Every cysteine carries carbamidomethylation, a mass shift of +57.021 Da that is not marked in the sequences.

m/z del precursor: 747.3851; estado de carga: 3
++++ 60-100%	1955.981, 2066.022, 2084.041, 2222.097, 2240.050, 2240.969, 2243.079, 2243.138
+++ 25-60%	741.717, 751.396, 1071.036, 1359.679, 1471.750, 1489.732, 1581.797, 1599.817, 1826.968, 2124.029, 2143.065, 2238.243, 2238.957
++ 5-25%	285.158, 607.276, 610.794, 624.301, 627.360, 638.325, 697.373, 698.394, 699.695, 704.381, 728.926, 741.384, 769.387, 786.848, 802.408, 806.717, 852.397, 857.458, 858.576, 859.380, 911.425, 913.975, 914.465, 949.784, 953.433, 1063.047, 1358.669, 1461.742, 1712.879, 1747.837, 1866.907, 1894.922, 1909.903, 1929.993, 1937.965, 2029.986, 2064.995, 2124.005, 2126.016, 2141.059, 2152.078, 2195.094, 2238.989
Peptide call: VGQENIQIHENNLLEYAQK
Match probability: 99%
Modifications: none; Formula: C97H154N28O33; Calculated monoisotopic mass: 2239.1233 Da; Observed mass: 2239.133 Da
Peak annotations: 638.325 y5 | 751.396 y6 | 1358.669 y11 | 1471.750 y12 | 1599.817 y13 | 1712.879 y14 | 1826.968 y15 | 913.975 y15²⁺ | 1955.981 y16 | 2084.041 y17 | 2141.059 y18 | 1071.036 y18²⁺ | 285.158 b3 | 769.387 b7 | 1489.732 b13 | 1894.922 b16 | 1581.797 y13-H2O | 1937.965 y16-H2O | 2066.022 y17-H2O | 2124.029 y18-NH3 | 624.301 b6-NH3 | 1461.742 a13 | 741.384 parent-H2O³⁺ | 741.717 parent-NH3³⁺

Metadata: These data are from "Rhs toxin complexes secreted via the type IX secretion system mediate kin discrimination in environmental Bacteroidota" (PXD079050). The origin of the sample is Chryseobacterium nematophagum. Experimental condition: material: culture supernatant (secreted proteins); time: overnight culture; extract: TCA precipitation. Digestion was done with trypsin. The mass spectrometer was timsTOF HT.